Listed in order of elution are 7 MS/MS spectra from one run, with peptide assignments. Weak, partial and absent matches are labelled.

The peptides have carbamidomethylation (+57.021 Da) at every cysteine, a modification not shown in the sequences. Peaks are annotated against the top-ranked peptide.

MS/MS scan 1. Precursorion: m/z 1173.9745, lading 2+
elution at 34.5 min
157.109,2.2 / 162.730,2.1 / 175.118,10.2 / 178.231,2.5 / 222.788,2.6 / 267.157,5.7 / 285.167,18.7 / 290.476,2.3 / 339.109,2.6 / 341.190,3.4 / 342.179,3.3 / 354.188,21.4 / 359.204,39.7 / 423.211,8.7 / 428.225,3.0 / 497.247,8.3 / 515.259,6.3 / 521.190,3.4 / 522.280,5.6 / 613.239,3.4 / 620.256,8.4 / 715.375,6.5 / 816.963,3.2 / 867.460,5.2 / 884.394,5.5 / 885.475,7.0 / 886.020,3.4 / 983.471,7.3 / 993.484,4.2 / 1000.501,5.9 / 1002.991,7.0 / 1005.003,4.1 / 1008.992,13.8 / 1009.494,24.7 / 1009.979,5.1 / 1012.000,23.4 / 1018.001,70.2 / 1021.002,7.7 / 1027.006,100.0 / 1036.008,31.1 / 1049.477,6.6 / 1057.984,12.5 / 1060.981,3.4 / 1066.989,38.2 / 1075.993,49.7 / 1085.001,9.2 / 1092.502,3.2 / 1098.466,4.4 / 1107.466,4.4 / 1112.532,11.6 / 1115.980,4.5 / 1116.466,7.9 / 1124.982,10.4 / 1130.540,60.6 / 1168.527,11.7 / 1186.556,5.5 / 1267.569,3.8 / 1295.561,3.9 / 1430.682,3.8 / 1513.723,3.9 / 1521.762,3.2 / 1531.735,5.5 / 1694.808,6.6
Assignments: 175.118 y1 +R | 359.204 y3 +PS | 613.239 y5 +SS[+79.9663] | 884.394 y8 +ASL | 983.471 y9 +V | 1098.466 y10 +D | 285.167 b2 +RQ | 157.109 y1-H2O | 341.190 y3-H2O | 342.179 y3-NH3 | 428.225 y4-H3PO4 | 515.259 y5-H3PO4 | 715.375 y7-H3PO4 | 885.475 y9-H3PO4 | 1000.501 y10-H3PO4 | 1295.561 y12-H2O | 1430.682 y14-H3PO4 | 1531.735 y15-H3PO4 | 267.157 b2-H2O | 354.188 b3-H3PO4 | 521.190 b4-H3PO4 | 620.256 b5-H3PO4 | 1124.982 parent-H3PO4^2
Peptide: RQS[+79.9663]S[+79.9663]VTSQSQDVASLSS[+79.9663]PSR
Reliability: 95%
Lower-ranked matches: nothing close
Molecular formula: C83H146N29O44P3; Calculated mass: 2345.9291 Da; Protein's organism: Mus musculus; Residues the ladder does not order: R1-Q2, S3-Q10, A13-L15, S16-S17, P18-S19

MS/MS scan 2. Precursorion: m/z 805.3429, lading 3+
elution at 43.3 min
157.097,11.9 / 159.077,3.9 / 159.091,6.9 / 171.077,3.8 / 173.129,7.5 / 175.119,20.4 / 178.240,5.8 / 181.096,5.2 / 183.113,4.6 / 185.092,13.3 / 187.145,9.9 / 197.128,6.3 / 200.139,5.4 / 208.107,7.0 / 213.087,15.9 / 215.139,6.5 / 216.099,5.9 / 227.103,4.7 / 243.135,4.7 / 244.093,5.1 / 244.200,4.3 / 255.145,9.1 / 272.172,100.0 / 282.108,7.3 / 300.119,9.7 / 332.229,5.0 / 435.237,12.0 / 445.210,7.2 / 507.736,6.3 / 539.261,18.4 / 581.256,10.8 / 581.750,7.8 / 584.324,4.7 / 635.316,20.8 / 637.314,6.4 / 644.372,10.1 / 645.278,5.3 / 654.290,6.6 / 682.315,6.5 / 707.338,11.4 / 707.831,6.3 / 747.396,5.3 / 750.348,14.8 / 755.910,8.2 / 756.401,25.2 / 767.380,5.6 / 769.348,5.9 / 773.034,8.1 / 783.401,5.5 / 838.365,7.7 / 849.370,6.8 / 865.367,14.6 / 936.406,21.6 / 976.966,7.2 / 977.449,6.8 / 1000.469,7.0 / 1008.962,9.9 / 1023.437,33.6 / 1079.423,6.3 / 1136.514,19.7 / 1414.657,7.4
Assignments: 175.119 y1 +R | 272.172 y2 +P | 435.237 y3 +Y | 635.316 y5 +AE | 750.348 y6 +D | 865.367 y7 +D | 936.406 y8 +A | 1023.437 y9 +S | 1136.514 y10 +L | 185.092 b2 +SP | 300.119 b3 +D | 682.315 b6 +PER | 769.348 b7 +S | 255.145 y2-NH3 | 282.108 b3-H2O | 838.365 b8-H3PO4 | 157.097 a2 | 159.077 int. SA | 213.087 int. PD | 227.103 int. PE | 445.210 int. PM[+15.9949]LS
Peptide: SPDPERSS[+79.9663]PPM[+15.9949]LSADDAEYPR at M+1
Reliability: 95%
Lower-ranked matches: nothing close
Molecular formula: C97H150N27O41PS; Calculated mass: 2411.9941 Da; Protein's organism: Mus musculus; Residues the ladder does not order: S1-P2, P4-R6, S8-M11, A17-E18

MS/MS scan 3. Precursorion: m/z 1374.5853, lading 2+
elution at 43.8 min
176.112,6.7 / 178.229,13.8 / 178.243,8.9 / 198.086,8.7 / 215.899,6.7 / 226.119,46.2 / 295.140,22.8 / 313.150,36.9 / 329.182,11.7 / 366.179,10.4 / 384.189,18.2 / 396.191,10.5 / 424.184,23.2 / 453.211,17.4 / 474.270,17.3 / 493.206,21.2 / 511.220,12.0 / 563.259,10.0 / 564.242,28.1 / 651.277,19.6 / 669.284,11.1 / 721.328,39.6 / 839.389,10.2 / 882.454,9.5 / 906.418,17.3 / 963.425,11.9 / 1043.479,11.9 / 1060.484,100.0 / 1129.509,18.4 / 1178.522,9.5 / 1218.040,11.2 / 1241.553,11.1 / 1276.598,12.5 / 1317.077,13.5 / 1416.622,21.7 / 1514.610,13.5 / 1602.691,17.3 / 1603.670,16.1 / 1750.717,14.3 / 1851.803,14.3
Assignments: 474.270 y4 | 721.328 y6 +SC | 906.418 y8 +GQ | 963.425 y9 +G | 1060.484 y10 +P | 1514.610 y14 | 313.150 b3 +QSP | 329.182 y3-NH3 | 1129.509 y11-H3PO4 | 1416.622 y14-H3PO4 | 1602.691 y16-H3PO4 | 198.086 b2-H2O | 295.140 b3-H2O | 424.184 b4-NH3 | 511.220 b5-NH3 | 669.284 b7-NH3 | 226.119 int. PQ | 384.189 int. PQSA
Peptide: QSPQSASLTFGEGTES[+79.9663]PGGQSCQQAK at M+1
Reliability: 85%
Lower-ranked matches: nothing close
Molecular formula: C108H172N33O47PS; Calculated mass: 2746.1542 Da; Protein's organism: Mus musculus; Residues the ladder does not order: Q1-P3, Q4-E12, G13-S16, G19-Q20, S21-C22, Q23-K26

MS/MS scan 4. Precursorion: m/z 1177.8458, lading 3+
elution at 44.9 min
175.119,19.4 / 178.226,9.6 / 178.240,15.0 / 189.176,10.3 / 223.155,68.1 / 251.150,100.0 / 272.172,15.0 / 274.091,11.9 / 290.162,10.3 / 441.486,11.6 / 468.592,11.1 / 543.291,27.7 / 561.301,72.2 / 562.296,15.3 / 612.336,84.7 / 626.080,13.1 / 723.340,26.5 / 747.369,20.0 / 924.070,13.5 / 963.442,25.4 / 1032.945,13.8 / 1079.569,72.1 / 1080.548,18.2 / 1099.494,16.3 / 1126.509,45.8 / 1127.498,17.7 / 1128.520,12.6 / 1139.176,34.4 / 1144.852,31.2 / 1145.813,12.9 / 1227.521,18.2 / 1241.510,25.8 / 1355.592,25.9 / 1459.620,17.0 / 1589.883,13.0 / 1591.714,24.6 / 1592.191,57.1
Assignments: 175.119 y1 +R | 561.301 y5 | 747.369 y7 +AD | 963.442 y9 +SE | 1126.509 y10 +Y | 1241.510 y11 +D | 251.150 b2 +HL | 723.340 b6 | 543.291 y5-H2O | 1355.592 y24-H3PO4^2 | 1591.714 y28-H3PO4^2 | 223.155 a2 | 1144.852 parent-H3PO4^3
Peptide: HLTQQDTRPAEQS[+79.9663]LDMDDKDYSEADGLSER at M+1
Reliability: 50%
Lower-ranked matches: HLTQQDT[+79.9663]RPAEQSLDMDDKDYSEADGLSER at M+1, 30%
Protein's organism: Mus musculus

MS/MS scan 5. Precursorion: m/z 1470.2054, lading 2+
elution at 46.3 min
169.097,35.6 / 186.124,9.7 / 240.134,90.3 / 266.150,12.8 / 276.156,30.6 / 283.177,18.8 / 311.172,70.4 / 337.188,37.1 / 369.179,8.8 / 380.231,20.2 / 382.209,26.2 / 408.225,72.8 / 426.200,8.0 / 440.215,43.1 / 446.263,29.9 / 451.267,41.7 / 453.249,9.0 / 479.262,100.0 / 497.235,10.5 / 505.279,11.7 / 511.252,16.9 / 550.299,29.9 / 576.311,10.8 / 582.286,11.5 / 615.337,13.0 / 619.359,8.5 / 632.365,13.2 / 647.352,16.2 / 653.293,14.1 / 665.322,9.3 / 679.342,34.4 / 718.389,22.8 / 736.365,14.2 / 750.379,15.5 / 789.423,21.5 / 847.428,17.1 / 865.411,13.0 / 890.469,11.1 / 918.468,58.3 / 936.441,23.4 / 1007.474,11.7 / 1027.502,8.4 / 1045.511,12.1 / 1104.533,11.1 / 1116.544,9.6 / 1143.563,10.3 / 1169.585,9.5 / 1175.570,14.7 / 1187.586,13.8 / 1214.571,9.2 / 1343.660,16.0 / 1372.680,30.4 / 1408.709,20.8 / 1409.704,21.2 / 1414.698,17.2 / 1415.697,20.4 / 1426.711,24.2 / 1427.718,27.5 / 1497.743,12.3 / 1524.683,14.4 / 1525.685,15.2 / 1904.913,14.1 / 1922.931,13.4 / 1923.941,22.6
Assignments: 276.156 y2 +KE | 446.263 y4 +AV | 632.365 y6 +SV | 1524.683 y15 | 169.097 b2 +AP | 240.134 b3 +A | 337.188 b4 +P | 408.225 b5 +A | 479.262 b6 +A | 576.311 b7 +P | 647.352 b8 +A | 718.389 b9 +A | 789.423 b10 +A | 918.468 b11 +E | 1343.660 b15 | 1414.698 b16 +A | 615.337 y6-NH3 | 1045.511 y10-H3PO4 | 1187.586 y12-H3PO4 | 1426.711 y15-H3PO4 | 1497.743 y16-H3PO4 | 1922.931 y20-H3PO4 | 380.231 a5 | 451.267 a6 | 619.359 a8 | 890.469 a11 | 266.150 int. PAP | 311.172 int. APAA | 369.179 int. AAEP | 382.209 int. PAAAA | 426.200 int. AEPQ | 440.215 int. PAAAE | 497.235 int. PQAEA | 505.279 int. PAPAAP | 1415.697 b16 isotope | 1427.718 y15-H3PO4 isotope | 1525.685 y15 isotope | 1923.941 y20-H3PO4 isotope
Peptide: APAPAAPAAAEPQAEAPAAAASS[+79.9663]EQSVAVKE at M+1
Reliability: 60%
Lower-ranked matches: APAPAAPAAAEPQAEAPAAAAS[+79.9663]SEQSVAVKE at M+1, 30%; APAPAAPAAAEPQAEAPAAAASSEQS[+79.9663]VAVKE at M+1, 10%
Protein's organism: Mus musculus

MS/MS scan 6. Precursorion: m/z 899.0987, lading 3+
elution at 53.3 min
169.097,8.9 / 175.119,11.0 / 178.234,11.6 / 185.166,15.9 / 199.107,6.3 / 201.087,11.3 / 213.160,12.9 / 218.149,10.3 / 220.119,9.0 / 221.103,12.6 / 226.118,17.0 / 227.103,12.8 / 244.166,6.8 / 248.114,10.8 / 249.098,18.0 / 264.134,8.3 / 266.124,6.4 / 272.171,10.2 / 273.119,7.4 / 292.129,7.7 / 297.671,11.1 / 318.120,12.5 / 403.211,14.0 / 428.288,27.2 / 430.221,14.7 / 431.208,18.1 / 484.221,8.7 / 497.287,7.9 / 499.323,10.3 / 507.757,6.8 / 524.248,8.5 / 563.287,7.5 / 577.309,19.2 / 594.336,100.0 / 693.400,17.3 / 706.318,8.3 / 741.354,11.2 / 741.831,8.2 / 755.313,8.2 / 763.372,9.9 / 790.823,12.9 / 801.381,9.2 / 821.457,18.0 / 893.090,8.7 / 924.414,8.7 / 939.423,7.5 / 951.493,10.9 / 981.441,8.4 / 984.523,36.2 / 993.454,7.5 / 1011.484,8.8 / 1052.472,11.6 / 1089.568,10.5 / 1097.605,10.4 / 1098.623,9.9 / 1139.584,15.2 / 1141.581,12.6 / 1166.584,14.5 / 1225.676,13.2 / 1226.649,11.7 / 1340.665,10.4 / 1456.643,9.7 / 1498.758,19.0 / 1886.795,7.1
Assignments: 175.119 y1 +R | 272.171 y2 +P | 497.287 y4 +PQ | 594.336 y5 +P | 297.671 y5^2 | 693.400 y6 +V | 821.457 y7 +Q | 984.523 y8 +Y | 1097.605 y9 +L | 1225.676 y11 +GA | 1498.758 y14 +GTD | 266.124 b2 +QH | 577.309 y5-NH3 | 248.114 b2-H2O | 249.098 b2-NH3 | 755.313 b14-NH3^2 | 790.823 b15-NH3^2 | 893.090 parent-NH3^3 | 226.118 int. PQ | 264.134 int. YQ-CO | 292.129 int. YQ
Peptide: QHS[+79.9663]LPSSEHLGTDGALYQVPPQPR at M+1
Reliability: 35%
Lower-ranked matches: QHSLPS[+79.9663]SEHLGTDGALYQVPPQPR at M+1, 30%; QHSLPSS[+79.9663]EHLGTDGALYQVPPQPR at M+1, 20%
Protein's organism: Mus musculus

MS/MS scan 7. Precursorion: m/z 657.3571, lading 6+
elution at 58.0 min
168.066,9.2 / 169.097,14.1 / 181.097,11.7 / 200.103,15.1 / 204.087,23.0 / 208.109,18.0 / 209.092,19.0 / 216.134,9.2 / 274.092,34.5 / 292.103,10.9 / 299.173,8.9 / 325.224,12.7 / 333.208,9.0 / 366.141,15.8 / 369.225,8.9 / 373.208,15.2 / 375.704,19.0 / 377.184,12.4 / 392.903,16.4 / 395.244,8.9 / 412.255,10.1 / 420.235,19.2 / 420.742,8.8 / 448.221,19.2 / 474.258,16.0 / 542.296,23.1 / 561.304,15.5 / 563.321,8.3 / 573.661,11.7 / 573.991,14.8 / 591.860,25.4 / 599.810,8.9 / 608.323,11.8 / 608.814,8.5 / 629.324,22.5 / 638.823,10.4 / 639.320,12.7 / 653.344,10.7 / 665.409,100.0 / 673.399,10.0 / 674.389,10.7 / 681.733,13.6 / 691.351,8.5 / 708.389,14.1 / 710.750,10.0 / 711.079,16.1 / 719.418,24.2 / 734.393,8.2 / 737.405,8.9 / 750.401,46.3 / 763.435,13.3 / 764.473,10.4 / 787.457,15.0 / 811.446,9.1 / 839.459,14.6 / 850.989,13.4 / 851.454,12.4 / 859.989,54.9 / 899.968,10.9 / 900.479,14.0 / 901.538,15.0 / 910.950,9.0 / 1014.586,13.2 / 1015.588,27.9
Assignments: 369.225 y3 +PPR | 665.409 y6 +PAK | 333.208 y6^2 | 764.473 y7 +V | 901.538 y8 +H | 591.860 y11^2 +PAL | 719.418 y14^2 +PGT | 859.989 y17^2 +PPS | 573.661 y17^3 | 681.733 y20^3 +PVK | 710.750 y21^3 +S | 763.435 y23^3 +SA | 850.989 y17-H2O^2 | 208.109 b2-H2O | 209.092 b2-NH3 | 377.184 b4-NH3 | 448.221 b5-NH3 | 561.304 b6-NH3 | 673.399 b7-H2O | 674.389 b7-NH3 | 325.224 int. PVK | 412.255 int. SPVK | 573.991 y17^3 isotope | 711.079 y21^3 isotope
Peptide: QPPAALIKPASS[+79.9663]PPSQSASPVKPPSPGTPALHVPAKPPR at M+1
Reliability: 30%
Lower-ranked matches: QPPAALIKPASSPPSQSAS[+79.9663]PVKPPSPGTPALHVPAKPPR at M+1, 20%; QPPAALIKPASSPPSQSASPVKPPS[+79.9663]PGTPALHVPAKPPR at M+1, 20%; QPPAALIKPAS[+79.9663]SPPSQSASPVKPPSPGTPALHVPAKPPR at M+1, 5%

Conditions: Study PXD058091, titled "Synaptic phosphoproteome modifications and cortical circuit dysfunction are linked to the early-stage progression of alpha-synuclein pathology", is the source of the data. Species: Mus musculus. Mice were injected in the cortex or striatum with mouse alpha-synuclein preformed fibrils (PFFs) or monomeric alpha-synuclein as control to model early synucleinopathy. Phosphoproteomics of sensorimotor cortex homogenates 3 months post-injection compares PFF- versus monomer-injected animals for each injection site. The sample: strain: C57; material: sensorimotor cortex homogenate; treatment: alpha-synuclein preformed fibrils; time: 3 months post-injection; extract: phosphopeptide enrichment (PolyMAC). Proteins were proteolysed with trypsin. Instrument: Orbitrap Fusion Lumos; fragmentation: HCD.